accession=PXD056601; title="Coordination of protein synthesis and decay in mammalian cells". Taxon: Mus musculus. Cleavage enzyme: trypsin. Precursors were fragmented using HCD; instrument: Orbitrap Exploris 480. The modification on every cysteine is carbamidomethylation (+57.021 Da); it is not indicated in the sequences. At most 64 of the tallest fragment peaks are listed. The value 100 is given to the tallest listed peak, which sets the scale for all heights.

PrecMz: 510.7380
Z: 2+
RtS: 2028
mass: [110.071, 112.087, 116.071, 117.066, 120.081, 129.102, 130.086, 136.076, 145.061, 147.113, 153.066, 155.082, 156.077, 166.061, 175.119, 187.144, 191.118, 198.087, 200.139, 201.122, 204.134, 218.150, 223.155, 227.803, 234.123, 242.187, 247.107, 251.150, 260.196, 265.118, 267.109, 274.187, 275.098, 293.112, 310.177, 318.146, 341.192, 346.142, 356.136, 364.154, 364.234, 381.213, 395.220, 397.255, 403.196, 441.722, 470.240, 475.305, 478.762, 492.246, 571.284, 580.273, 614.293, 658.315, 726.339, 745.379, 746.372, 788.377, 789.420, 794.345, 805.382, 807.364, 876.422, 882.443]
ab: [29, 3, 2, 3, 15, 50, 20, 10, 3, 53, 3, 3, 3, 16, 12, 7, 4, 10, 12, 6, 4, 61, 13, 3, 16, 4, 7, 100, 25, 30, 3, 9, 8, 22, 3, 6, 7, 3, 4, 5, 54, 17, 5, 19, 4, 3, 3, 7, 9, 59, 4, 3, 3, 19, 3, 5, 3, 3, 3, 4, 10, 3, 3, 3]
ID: GSAFSTEHGK
Chance of being right: 0.99
Modifications: none | Calculated monoisotopic mass: 1019.4672 Da | Error: -5.7 ppm | Backbone bonds with an ion: 8 of 9 | Neutral mass: 1019.461 Da
Peak labels: 110.07 imm(H); 117.07 a2; 120.08 imm(F); 129.10 y1-H2O; 130.09 y1-NH3; 145.06 b2; 147.11 y1; 198.09 b3-H2O; 204.13 y2; 341.19 y3; 403.20 y7++; 470.24 y4; 571.28 y5; 658.32 y6; 805.38 y7; 876.42 y8